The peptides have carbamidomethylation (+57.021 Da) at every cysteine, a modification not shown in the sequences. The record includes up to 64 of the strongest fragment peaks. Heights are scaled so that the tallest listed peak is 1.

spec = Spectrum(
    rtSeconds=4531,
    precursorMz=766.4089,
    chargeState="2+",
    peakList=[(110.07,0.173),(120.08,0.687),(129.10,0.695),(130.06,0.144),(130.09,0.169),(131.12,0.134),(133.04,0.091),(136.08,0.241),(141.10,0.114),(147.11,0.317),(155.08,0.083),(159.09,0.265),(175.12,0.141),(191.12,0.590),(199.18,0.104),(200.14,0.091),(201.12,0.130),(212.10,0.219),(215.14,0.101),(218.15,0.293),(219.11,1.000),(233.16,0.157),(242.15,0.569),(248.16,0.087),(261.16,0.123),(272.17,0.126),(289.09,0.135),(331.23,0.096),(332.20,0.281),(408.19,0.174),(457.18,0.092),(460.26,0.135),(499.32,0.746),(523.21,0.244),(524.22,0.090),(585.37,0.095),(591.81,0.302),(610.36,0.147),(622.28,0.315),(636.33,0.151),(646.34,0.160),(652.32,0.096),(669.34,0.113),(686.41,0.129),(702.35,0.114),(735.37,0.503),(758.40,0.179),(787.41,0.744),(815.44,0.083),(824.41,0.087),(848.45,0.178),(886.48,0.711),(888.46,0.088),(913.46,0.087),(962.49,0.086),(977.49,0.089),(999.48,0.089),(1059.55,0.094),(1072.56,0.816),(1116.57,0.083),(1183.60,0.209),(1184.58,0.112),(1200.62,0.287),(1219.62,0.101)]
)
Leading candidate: AFIQWVCQPAIAK (confident)
Modified residues: only the fixed ones
Molecular formula: C72H110N18O17S
Theoretical neutral mass: 1530.8017 Da
Mass error: +1.0 ppm
Intensity explained: 63%
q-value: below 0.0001
Peaks accounted for:
imm. F 120.08
y1-H2O 129.10
y1-NH3 130.09
imm. C(cam) 133.04
y1 147.11
imm. W 159.09
a2 191.12
y2-H2O 200.14
y2-NH3 201.12
y2 218.15
b2 219.11
int FI-CO 233.16
int IQ 242.15
int FI 261.16
int CQ 289.09
y3 331.23
b3 332.20
int CQPA 457.18
b4 460.26
y5 499.32
y6-NH3 610.36
b5 646.34
y7 787.41
y8 886.48
y9 1072.56
y10 1200.62

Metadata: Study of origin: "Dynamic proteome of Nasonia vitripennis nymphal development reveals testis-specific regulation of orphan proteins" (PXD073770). The origin of the sample is Nasonia vitripennis. The digesting enzyme was trypsin. The measurements were made on Q Exactive HF.